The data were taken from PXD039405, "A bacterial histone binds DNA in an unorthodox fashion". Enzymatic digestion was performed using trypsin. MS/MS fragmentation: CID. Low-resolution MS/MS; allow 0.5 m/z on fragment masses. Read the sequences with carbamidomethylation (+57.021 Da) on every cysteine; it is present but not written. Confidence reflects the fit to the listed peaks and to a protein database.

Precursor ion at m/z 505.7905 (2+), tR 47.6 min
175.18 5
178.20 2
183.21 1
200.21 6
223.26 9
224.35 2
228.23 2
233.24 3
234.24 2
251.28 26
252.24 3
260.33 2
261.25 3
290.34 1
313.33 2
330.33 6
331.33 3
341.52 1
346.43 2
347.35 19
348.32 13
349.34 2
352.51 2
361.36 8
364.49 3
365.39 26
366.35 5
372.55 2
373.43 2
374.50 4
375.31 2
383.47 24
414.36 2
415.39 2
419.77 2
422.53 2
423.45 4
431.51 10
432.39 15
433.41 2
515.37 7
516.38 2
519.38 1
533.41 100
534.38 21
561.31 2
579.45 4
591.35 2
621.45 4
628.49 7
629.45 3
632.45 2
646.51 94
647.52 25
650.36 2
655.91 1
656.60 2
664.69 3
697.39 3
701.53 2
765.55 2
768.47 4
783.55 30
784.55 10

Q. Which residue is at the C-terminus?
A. Arginine, R.

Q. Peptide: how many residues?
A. 9 residues in total.

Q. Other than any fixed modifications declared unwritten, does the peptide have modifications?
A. No, none.

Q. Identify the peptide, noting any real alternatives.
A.
1. NLHLTASVR: 99%

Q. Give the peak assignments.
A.
175.18: y1
200.21: a2
347.35: b3-H2O
361.36: y3
365.39: b3
366.35: b3 13C
383.47: y7-H2O(2+)
432.39: y4
433.41: y4 13C
515.37: y5-H2O
533.41: y5
534.38: y5 13C
579.45: b5
628.49: y6-H2O
646.51: y6
647.52: y6 13C
783.55: y7
784.55: y7 13C